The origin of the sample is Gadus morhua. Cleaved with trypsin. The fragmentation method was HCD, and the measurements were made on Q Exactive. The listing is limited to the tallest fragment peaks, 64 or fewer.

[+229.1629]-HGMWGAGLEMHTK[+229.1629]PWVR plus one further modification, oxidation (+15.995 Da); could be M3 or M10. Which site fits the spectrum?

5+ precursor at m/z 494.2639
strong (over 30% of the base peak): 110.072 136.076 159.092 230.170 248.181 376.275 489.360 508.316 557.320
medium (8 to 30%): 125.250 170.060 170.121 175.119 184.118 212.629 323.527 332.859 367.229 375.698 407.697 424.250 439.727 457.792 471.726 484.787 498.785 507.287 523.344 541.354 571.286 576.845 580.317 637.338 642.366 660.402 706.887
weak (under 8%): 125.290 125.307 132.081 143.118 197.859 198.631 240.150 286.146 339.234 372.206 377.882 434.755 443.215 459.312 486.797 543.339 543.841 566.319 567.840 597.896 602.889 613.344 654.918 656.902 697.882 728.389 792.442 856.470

What is seen for b5 2+ at 407.697, b7 2+ at 471.726 and b3 at 571.286 fits M3 and does not fit M10. The site is M3: [+229.1629]-HGM[+15.9949]WGAGLEMHTK[+229.1629]PWVR.

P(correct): 0.99
What each peak is:
110.072 → imm(H)
159.092 → imm(W)
175.119 → y1
184.118 → b1 2+
212.629 → b2 2+
230.170 → cleaved tag
286.146 → b3 2+
339.234 → a1
367.229 → b1
407.697 → b5 2+
424.250 → b2
443.215 → b6 2+
457.792 → y5 2+
459.312 → internal-TK[+229.1629]
471.726 → b7 2+
507.287 → b3-CH4SO
508.316 → y6 2+
557.320 → y4
567.840 → y7-H2O 2+
571.286 → b3
576.845 → y7 2+
642.366 → y8 2+
697.882 → y9-H2O 2+
706.887 → y9 2+